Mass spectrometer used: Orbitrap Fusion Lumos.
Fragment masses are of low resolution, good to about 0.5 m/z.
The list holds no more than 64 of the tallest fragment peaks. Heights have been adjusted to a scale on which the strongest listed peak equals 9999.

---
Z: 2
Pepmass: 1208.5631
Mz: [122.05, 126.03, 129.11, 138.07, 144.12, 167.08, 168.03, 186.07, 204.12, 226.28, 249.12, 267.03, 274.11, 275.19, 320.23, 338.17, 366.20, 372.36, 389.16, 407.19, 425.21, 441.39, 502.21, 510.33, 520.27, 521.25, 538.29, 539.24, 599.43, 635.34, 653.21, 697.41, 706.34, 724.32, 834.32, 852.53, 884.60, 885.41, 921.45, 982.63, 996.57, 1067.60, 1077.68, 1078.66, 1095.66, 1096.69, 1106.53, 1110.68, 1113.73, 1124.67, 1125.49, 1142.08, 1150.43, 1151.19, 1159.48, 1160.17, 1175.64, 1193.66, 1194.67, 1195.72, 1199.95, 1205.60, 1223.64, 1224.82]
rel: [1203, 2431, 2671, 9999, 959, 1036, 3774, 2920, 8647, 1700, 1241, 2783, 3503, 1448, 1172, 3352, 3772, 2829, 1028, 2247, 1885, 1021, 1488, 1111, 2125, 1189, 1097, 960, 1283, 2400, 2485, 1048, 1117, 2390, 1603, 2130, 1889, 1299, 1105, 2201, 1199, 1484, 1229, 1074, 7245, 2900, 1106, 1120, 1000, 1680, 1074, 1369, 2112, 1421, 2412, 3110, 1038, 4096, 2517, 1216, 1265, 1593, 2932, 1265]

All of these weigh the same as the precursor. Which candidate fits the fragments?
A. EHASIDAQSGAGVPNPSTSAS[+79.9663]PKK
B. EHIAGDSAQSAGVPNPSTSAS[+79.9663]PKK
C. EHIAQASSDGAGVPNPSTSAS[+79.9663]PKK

Candidate A, EHASIDAQSGAGVPNPSTSAS[+79.9663]PKK. b and y ions matched: 19 for A, 13 for B and 13 for C.

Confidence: 95%
Assigned peaks: {"y3": 372.36, "y6": 697.41, "y9": 982.63, "y11": 1193.66, "b2": 267.03, "b3": 338.17, "b4": 425.21, "b5": 538.29, "b6": 653.21, "b7": 724.32, "b8": 852.53, "b10": 996.57, "b11": 1067.60, "b12": 1124.67, "b13": 1223.64, "y1-18": 129.11, "y4-98": 441.39, "y6-98": 599.43, "y9-98": 884.60, "y11-98": 1095.66, "y11-18": 1175.64, "b2-18": 249.12, "b3-18": 320.23, "b4-18": 407.19, "b5-18": 520.27, "b6-18": 635.34, "b7-18": 706.34, "b8-18": 834.32, "b9-18": 921.45, "b12-18": 1106.53, "b13-18": 1205.60, "a5": 510.33, "precursor-18^2+": 1199.95, "b12 isotope": 1125.49, "b13 isotope": 1224.82}